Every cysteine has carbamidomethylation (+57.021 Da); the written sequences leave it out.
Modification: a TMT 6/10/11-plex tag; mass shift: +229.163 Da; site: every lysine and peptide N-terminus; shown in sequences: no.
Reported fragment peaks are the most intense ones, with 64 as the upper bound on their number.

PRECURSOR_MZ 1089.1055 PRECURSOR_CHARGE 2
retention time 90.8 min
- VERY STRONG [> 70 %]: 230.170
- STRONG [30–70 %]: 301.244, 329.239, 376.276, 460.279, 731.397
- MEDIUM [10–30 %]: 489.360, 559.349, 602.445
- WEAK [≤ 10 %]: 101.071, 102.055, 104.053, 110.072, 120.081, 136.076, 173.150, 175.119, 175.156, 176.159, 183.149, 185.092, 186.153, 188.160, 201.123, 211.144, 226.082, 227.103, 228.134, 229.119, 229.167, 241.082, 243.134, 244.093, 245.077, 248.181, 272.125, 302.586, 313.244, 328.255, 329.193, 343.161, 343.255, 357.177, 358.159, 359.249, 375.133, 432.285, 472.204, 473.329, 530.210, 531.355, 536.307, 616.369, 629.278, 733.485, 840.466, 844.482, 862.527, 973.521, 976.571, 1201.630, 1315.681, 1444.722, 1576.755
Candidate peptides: {"VMVGDLEDINEMIIK": "99%"}
Calculated mass: 2176.1889 Da | Mass error: +3.5 ppm | Share of listed intensity explained: 83% | Protein: Dystrophin (Dmd, P11531) | Observed mass: 2176.196 Da
Annotation: Imm-E = 102.055; Imm-M = 104.053; int. DL-CO = 201.123; int. NE-H2O = 226.082; int. IN = 228.134; int. DL = 229.119; tag ion = 230.170; int. LE = 243.134; int. NE = 244.093; int. ED = 245.077; int. VGD = 272.125; a1 = 301.244; b1 = 329.239; int. DIN = 343.161; int. INE = 357.177; int. DLE = 358.159; y1-NH3 = 359.249; int. NEM = 375.133; y1 = 376.276; a2 = 432.285; b2 = 460.279; int. EDIN = 472.204; y2 = 489.360; a3 = 531.355; b3 = 559.349; y3 = 602.445; b4 = 616.369; b5 = 731.397; y4 = 733.485; b6 = 844.482; y5 = 862.527; b7 = 973.521; y6 = 976.571; b9 = 1201.630; b10 = 1315.681; b11 = 1444.722

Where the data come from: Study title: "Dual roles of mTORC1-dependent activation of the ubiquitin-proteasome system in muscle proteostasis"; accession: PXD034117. The specimen is from Mus musculus. Protease for the digest: trypsin. Data were collected on Q Exactive HF.